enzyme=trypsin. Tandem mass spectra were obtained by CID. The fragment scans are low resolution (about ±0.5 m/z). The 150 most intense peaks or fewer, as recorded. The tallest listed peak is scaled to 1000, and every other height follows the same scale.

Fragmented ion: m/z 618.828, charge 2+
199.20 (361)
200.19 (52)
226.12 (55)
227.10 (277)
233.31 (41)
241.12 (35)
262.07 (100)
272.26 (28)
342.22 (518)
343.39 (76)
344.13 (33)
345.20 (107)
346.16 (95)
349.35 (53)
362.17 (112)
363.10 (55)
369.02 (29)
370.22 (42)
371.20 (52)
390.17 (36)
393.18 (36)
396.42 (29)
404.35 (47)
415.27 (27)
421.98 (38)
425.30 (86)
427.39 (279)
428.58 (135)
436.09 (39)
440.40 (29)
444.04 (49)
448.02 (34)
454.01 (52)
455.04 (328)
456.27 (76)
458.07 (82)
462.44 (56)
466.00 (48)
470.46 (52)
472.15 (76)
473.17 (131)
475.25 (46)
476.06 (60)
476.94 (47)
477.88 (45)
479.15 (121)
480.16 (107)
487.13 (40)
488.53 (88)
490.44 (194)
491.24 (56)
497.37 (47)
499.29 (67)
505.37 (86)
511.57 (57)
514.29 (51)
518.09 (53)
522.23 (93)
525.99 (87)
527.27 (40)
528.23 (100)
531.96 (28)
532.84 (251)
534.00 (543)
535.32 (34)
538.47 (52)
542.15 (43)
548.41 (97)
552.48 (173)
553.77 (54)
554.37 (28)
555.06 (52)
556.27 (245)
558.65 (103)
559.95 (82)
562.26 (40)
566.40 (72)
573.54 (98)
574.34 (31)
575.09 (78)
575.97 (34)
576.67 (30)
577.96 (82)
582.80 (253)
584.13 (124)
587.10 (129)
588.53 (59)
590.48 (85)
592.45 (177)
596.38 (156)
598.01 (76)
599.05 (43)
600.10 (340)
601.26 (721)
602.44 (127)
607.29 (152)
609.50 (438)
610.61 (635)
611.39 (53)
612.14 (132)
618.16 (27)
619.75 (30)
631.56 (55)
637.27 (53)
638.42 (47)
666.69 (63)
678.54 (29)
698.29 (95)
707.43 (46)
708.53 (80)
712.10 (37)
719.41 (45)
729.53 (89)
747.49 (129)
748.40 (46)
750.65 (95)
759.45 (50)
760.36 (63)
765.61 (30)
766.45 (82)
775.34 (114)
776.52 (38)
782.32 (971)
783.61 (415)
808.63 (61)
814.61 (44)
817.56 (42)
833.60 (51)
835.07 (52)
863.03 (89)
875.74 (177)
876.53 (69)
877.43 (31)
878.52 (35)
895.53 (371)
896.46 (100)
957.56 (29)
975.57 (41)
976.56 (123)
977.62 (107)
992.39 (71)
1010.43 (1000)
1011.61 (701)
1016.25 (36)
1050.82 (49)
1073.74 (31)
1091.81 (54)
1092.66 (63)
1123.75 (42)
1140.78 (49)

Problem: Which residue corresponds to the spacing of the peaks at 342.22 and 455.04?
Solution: Observed 112.82, residue mass 113.08, matched to leucine or isoleucine (L/I).

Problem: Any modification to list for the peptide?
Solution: Negative.

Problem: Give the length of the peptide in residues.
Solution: A total of 10 residues.

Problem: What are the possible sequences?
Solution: LIDIYEQTNK (0.99)

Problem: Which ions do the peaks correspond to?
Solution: 199.20 [a(2)], 227.10 [b(2)], 342.22 [b(3)], 345.20 [y(3)-NH3], 362.17 [y(3)], 427.39 [a(4)], 455.04 [b(4)], 473.17 [y(4)-NH3], 490.44 [y(4)], 491.24 [y(4) 13C], 609.50 [prec-H2O++], 610.61 [prec-NH3++], 747.49 [b(6)], 748.40 [b(6) 13C], 782.32 [y(6)], 895.53 [y(7)], 896.46 [y(7) 13C], 976.56 [b(8)], 1010.43 [y(8)], 1011.61 [y(8) 13C]

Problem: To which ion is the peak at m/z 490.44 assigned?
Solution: m/z 490.44 is y(4): the last 4 residues (QTNK), charge 1+.

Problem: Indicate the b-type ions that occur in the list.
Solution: b2, b3, b4, b6 and b8.

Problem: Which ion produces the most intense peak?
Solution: The peak at m/z 1010.43 is assigned to y(8), which represents the last 8 residues (DIYEQTNK), charge 1+.

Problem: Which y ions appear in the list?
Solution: y3, y4, y6, y7 and y8.